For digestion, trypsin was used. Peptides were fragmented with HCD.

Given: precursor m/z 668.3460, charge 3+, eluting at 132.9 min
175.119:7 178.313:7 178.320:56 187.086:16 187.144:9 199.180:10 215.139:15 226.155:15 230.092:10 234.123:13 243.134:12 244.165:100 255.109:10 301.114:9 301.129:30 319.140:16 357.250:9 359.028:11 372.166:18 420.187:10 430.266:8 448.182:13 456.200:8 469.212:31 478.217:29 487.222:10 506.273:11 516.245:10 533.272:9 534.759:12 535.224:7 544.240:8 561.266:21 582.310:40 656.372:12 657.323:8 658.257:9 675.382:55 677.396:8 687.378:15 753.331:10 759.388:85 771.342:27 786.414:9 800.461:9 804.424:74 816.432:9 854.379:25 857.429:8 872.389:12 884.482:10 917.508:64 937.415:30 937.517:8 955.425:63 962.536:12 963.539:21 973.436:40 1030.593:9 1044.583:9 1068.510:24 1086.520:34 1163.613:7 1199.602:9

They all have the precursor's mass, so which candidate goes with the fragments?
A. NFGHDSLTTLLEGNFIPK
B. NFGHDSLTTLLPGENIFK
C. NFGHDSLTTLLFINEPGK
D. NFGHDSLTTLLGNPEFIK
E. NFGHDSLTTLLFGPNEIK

A
Counting the matched b and y ions gives 15 for A, 12 for B, 12 for C, 12 for D and 12 for E.

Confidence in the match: very high
Peaks accounted for:
y2 +PK: 244.165
y3 +I: 357.250
y6 +GNF: 675.382
y7 +E: 804.424
y8 +L: 917.508
y9 +L: 1030.593
b3 +NFG: 319.140
b4 +H: 456.200
b6 +DS: 658.257
b7 +L: 771.342
b8 +T: 872.389
b9 +T: 973.436
b9++: 487.222
b10 +L: 1086.520
b11 +L: 1199.602
y2-H2O: 226.155
y7-H2O: 786.414
b3-H2O: 301.129
b7-H2O: 753.331
b8-H2O: 854.379
b9-H2O: 955.425
b9-H2O++: 478.217
b10-H2O: 1068.510
b10-H2O++: 534.759
a2: 234.123
LT-CO internal: 187.144
LT internal: 215.139
LE internal: 243.134
EGN internal: 301.114
EGNF internal: 448.182